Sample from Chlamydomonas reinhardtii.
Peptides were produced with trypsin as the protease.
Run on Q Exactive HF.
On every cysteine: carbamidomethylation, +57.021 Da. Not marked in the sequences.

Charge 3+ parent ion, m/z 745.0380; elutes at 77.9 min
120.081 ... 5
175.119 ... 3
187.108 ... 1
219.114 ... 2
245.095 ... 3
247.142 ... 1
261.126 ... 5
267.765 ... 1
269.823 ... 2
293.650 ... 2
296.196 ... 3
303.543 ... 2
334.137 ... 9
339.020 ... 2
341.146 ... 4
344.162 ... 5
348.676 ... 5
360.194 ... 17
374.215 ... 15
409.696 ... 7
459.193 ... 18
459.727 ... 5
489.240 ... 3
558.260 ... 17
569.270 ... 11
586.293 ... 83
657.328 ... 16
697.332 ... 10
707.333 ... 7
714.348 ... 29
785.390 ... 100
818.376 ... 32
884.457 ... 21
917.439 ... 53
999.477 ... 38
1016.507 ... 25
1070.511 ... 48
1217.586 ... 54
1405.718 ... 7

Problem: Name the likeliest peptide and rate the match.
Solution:
1. M(+15.99)LVPM(+15.99)VDVVFADVAQPDQAR (0.99)

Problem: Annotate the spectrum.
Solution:
y1: 175.119
y3: 374.215
y4: 489.240
y5: 586.293
y5^2+: 293.650
y6: 714.348
y7: 785.390
y8: 884.457
y9: 999.477
y10: 1070.511
y11: 1217.586
b2: 261.126
b3: 360.194
b7: 818.376
b8: 917.439
b9: 1016.507
y5-NH3: 569.270
y6-NH3: 697.332
y6-H2O^2+: 348.676
b3-CH4SO: 296.196
int FA: 219.114
int PM(+15.99): 245.095
int VF: 247.142
int FAD: 334.137
int QPD: 341.146
int VPM(+15.99): 344.162
int PM(+15.99)VD: 459.193
int PM(+15.99)VDV: 558.260
int PM(+15.99)VDVV: 657.328
immonium F: 120.081

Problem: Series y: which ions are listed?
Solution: y1, y3, y4, y5, y6, y7, y8, y9, y10 and y11.

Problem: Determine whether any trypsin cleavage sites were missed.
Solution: No.

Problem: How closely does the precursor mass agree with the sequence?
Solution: Error in ppm: +0.1 (calculated m/z 745.0379).

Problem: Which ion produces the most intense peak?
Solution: At m/z 785.390: y7, corresponding to the last 7 residues (AQPDQAR), charge 1+.